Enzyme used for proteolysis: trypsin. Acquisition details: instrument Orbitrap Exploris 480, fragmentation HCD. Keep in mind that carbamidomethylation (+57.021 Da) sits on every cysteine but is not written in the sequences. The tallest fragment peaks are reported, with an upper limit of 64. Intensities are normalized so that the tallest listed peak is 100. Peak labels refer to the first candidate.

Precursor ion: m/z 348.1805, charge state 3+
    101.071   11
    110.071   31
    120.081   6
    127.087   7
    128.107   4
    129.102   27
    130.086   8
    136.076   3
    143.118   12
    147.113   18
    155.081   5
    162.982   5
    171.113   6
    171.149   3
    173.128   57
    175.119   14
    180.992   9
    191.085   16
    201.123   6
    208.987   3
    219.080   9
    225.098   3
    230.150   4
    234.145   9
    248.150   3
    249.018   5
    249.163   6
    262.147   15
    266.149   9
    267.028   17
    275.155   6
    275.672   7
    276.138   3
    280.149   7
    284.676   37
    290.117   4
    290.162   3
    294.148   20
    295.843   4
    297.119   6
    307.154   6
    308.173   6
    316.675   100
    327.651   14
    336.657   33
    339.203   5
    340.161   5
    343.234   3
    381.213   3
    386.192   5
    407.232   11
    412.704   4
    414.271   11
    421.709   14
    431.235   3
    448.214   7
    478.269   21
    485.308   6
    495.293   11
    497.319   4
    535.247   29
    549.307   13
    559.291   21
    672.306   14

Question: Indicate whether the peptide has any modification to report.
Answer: No, nothing to report.

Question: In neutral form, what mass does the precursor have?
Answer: M = (m/z − 1.00728) × 3 = 1041.520 Da.

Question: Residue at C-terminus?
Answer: Arginine, R.

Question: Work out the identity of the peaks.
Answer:
175.119: y1 +R
448.214: y4 +SAD
535.247: y5 +S
672.306: y6 +H
336.657: y6^2
386.192: y7^2 +V
421.709: y8^2 +A
201.123: b2 +TV
327.651: y6-H2O^2
412.704: y8-H2O^2
173.128: a2
308.173: internal AVH
110.071: immonium H

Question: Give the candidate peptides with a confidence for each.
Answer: TVAVHSSADR
Confidence in the match: 0.99

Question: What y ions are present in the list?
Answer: y1, y4, y5, y6, y7 and y8.